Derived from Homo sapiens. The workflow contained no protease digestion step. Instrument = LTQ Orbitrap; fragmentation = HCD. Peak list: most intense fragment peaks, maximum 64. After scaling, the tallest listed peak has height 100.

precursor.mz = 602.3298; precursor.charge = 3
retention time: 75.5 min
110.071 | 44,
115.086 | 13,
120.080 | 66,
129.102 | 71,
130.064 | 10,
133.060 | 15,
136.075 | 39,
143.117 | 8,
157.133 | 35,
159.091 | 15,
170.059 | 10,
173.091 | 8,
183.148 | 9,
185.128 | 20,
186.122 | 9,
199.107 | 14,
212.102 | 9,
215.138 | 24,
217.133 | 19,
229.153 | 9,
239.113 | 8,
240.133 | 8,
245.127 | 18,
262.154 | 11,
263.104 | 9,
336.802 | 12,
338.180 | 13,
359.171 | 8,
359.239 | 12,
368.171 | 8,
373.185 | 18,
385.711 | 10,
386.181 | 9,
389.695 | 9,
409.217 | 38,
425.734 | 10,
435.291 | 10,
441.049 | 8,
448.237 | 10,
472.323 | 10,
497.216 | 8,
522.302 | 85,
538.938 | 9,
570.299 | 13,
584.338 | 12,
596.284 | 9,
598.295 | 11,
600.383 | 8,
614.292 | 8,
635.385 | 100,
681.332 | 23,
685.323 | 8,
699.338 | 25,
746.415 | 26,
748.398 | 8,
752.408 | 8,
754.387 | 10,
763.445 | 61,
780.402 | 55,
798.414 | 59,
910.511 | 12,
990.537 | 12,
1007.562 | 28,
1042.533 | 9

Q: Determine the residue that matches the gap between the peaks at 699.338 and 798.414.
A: The step is 99.076; valine (V) has residue mass 99.068 and matches it.

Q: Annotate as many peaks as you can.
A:
  338.180 y2 +RY
  409.217 y3 +A
  522.302 y4 +L
  635.385 y5 +L
  763.445 y6 +Q
  910.511 y7 +F
  1007.562 y8 +P
  185.128 b2 +AL
  598.295 b5 +EFH
  699.338 b6 +T
  798.414 b7 +V
  448.237 b8++ +P
  1042.533 b9 +F
  990.537 y8-NH3
  681.332 b6-H2O
  780.402 b7-H2O
  157.133 a2
  570.299 a5
  217.133 internal-PF-CO
  239.113 internal-HT
  245.127 internal-PF
  368.171 internal-FHT-H2O
  373.185 internal-PFQ
  386.181 internal-FHT
  110.071 Imm-H
  120.080 Imm-F
  136.075 Imm-Y

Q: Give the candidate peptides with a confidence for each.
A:
  ALEFHTVPFQLLARY | 99%

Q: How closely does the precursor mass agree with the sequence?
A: The error is +0.2 ppm, given a calculated m/z of 602.3297.

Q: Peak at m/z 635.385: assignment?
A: The peak at m/z 635.385 is assigned to y5, which represents the last 5 residues (LLARY), charge 1+.

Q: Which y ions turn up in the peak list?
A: y2, y3, y4, y5, y6, y7 and y8.